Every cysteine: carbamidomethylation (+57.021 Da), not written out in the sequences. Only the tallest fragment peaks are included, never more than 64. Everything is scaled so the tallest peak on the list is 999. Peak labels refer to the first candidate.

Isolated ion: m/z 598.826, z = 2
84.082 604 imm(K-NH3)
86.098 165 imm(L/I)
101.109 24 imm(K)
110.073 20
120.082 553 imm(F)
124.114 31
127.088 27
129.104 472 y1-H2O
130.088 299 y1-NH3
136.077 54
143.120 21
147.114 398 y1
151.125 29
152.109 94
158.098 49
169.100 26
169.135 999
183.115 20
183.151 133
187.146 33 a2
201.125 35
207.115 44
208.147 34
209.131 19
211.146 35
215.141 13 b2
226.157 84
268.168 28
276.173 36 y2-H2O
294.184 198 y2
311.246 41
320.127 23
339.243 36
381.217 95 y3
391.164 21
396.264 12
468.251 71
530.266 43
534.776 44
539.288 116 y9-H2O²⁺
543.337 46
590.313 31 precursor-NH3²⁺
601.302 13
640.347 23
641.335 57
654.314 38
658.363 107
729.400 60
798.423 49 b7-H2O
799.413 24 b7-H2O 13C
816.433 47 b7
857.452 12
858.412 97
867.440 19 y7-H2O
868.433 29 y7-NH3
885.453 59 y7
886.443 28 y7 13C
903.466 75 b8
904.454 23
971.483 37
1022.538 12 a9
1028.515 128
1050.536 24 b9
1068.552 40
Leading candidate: TLPIIM(ox)MSFK 0.75 or TLPIIMM(ox)SFK 0.25
Precursor neutral mass: 1195.637 Da

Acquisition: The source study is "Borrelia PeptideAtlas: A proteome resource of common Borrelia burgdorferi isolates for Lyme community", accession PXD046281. Organism of origin: Borreliella burgdorferi. The sample: strain: B31; time: stationary phase; method: Q Exactive.